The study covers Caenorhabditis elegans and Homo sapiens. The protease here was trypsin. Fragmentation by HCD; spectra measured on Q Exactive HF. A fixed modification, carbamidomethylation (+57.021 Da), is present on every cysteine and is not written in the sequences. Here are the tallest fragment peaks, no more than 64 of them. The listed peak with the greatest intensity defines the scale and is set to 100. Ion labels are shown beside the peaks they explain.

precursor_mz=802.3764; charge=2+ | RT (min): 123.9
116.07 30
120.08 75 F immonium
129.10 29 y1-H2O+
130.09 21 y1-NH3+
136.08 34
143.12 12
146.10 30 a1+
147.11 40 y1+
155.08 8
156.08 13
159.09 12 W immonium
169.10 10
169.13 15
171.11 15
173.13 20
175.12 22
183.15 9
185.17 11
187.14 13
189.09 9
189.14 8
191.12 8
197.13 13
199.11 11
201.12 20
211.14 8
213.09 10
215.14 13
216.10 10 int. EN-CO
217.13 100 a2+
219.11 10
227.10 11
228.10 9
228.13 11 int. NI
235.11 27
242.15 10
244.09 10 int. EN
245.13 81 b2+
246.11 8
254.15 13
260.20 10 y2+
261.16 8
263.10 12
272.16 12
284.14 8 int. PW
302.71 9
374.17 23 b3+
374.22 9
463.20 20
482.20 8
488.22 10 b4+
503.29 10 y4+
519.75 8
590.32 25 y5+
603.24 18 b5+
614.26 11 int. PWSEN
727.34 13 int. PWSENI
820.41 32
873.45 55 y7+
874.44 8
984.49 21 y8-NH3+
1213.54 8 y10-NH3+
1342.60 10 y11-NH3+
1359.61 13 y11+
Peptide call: [+26.0157]-FAENDQPWSENIK
Match confidence: 85%
Alternative assignments: other (15%)
Mods: an acetaldehyde adduct on the N-terminus
Theoretical neutral mass: 1602.7314 Da
Bonds covered: 9 of 12
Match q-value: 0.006
Source protein: Vitellogenin-6 (vit-6, P18948)
Location: 137-149
Residues the ladder does not order: F1-A2, P7-W8, E10-N11